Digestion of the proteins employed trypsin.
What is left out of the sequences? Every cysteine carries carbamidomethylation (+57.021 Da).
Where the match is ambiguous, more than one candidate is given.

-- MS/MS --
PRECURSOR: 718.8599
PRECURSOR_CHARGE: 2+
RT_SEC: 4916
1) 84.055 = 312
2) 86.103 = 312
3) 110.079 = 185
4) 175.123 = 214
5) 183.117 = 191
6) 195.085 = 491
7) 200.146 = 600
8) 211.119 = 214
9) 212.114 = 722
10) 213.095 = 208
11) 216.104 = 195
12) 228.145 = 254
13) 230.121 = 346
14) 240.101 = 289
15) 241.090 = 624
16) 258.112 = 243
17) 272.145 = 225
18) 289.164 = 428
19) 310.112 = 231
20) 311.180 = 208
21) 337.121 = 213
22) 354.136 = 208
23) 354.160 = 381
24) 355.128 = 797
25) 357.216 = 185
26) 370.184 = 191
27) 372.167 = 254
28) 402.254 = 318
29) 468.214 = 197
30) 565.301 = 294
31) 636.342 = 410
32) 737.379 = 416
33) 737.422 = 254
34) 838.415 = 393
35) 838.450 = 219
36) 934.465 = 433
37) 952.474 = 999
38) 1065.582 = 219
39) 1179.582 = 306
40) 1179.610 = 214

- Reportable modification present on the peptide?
  Nope.

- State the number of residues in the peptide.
  12 amino acid residues.

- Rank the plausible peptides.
  1. QENLNTTAYINR | very strong

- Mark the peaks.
  240.101 -> b2-H2O; 258.112 -> b2; 289.164 -> y2; 354.136 -> b3-H2O; 355.128 -> b3-NH3; 468.214 -> b4-NH3; 565.301 -> y4; 636.342 -> y5; 838.450 -> y7; 934.465 -> y8-H2O; 952.474 -> y8; 1065.582 -> y9; 1179.610 -> y10

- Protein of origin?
  Sodium:calcium antiporter (BB468_04475, A0AB36S3F7, Helicobacter pylori), residues 342 to 353 (other genes whose proteins hold it: 19).

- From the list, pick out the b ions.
  b2.

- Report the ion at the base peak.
  It is y8 at m/z 952.474: the last 8 residues (NTTAYINR), charge 1+.